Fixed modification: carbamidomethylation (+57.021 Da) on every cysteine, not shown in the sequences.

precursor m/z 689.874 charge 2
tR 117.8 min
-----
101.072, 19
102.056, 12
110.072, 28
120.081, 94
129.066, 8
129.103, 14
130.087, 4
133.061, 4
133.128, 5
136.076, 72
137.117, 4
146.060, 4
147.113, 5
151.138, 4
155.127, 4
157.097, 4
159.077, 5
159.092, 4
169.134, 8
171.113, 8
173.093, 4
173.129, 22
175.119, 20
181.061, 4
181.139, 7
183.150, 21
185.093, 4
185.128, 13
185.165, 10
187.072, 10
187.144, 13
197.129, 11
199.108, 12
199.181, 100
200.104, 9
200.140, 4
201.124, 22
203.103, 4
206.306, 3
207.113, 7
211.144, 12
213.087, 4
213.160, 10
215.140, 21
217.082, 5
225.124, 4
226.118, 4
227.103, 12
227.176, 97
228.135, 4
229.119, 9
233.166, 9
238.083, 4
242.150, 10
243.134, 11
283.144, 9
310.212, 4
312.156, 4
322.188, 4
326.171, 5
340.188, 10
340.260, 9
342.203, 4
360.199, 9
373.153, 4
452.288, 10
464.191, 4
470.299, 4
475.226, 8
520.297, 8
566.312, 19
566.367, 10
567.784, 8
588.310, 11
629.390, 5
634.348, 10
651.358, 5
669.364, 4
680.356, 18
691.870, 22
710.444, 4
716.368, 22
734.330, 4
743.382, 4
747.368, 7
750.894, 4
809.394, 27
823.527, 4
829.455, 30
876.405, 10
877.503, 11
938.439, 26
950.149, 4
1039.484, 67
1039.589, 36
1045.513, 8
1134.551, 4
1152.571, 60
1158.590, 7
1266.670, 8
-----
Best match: ILLTQ(deam)ENPFFR (confidence 99%)
Modified residues: deamidation on Q5; Molecular formula: C65H99N15O18; Theoretical neutral mass: 1377.7293 Da; Explained intensity: 44%; Bond coverage: 8 of 10; Source protein: RNA cytosine C(5)-methyltransferase NSUN2 (NSUN2, Q08J23); Position in protein: 629-639; Species: Homo sapiens
Fragment matches:
a2	199.181
b2	227.176
imm F	120.081
y8	1039.484
y9	1152.571
y6	809.394
y7	938.439
int. LT	215.140
y1	175.119
y4	566.312
y5	680.356
int. LT-CO	187.144
imm E	102.056
int. LT-H2O	197.129
b3	340.260
y9-H2O(2+)	567.784
y9-H2O	1134.551
y2	322.188

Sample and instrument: Sample from Homo sapiens. Sample conditions: strain: SH-SY5Y; material: cells; genotype: tetracycline-inducible TrkA expression, induced; treatment: NGF, unstimulated control (SILAC mix); method: Q Exactive, triple SILAC labelling; extract: TrkA interactome pull-down; silac time points: 0, 5, 10 min. Proteolysis was carried out with trypsin. Peptides were fragmented with HCD.